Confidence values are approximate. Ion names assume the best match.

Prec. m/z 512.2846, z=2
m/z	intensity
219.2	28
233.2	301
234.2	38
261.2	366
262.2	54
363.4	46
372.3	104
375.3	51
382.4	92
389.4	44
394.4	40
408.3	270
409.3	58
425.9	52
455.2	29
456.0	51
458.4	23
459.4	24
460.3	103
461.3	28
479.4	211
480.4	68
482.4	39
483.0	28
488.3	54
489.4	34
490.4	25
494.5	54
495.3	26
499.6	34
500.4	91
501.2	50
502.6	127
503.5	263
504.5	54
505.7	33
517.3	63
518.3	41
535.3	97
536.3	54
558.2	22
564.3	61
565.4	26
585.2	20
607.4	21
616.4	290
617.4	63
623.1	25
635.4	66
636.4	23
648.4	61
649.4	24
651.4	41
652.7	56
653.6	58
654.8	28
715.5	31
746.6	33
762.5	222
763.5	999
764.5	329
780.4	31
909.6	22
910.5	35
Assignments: {"389.4": "y3", "460.3": "y4", "517.3": "y5", "616.4": "y6", "763.5": "y7", "382.4": "y7 2+", "910.5": "y8", "408.3": "b3", "564.3": "b5", "635.4": "b6", "372.3": "y3-NH3", "500.4": "y5-NH3", "233.2": "a2", "479.4": "a4", "607.4": "a6", "261.2": "y2 or b2", "503.5": "precursor-H2O 2+", "409.3": "b3 iso1", "461.3": "y4 iso1", "565.4": "b5 iso1", "636.4": "b6 iso1", "764.5": "y7 iso1"}
Possible peptides: {"LFFVGAQNK": "99%"}
Calculated mass: 1022.5549 Da | Precursor error: -0.3 ppm | Share of listed intensity explained: 66% | Backbone bonds with an ion: 6 of 8 | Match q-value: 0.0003 | Measured neutral mass: 1022.555 Da | Order not shown by the fragments: Q7-K9

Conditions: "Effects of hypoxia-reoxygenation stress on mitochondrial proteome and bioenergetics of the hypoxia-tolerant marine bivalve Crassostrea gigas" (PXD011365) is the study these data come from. Organism: Magallana gigas. Sample details: material: gill mitochondria; extract: phosphoprotein-enriched mitochondrial proteins. Proteolysis was carried out with trypsin. Fragmentation = CID. MS2 resolution: low (0.5 m/z tolerance).